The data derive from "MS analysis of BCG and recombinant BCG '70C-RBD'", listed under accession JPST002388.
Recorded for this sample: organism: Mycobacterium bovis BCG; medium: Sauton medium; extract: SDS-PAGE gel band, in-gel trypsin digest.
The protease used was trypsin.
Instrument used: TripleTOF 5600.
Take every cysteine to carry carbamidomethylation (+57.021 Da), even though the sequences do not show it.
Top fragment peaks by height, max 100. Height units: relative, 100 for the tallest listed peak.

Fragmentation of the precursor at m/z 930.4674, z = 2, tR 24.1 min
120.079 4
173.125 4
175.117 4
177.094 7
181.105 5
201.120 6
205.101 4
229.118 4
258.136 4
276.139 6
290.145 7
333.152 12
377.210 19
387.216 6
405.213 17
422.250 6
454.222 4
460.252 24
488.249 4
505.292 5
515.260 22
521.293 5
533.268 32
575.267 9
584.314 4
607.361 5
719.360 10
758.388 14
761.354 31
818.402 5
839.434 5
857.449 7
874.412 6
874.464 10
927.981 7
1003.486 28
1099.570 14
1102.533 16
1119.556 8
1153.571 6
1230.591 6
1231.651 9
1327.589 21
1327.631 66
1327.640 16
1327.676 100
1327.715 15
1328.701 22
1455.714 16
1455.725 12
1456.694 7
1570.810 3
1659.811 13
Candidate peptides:
1) SIGFQPQVEIWDGIDR (confidence 0.99)
Modified residues: none | Elemental formula: C84H126N22O26 | Monoisotopic mass: 1858.9214 Da | Precursor error: -0.6 ppm | Intensity explained: 66%
Ions assigned:
ion	m/z
Imm-F	120.079
a2	173.125
y1	175.117
b2	201.120
internal GF	205.101
internal VE	229.118
b3	258.136
internal FQ	276.139
y2	290.145
internal GFQ	333.152
b4-H2O	387.216
b4	405.213
internal PQVE	454.222
y4	460.252
b5-H2O	515.260
b5	533.268
y5	575.267
y12-H2O++	719.360
b7	758.388
y6	761.354
b8-H2O	839.434
b8	857.449
y7	874.464
y8	1003.486
b10	1099.570
y9	1102.533
y10	1230.591
y11	1327.676
y11 13C	1328.701
y12	1455.725
b14	1570.810
y14	1659.811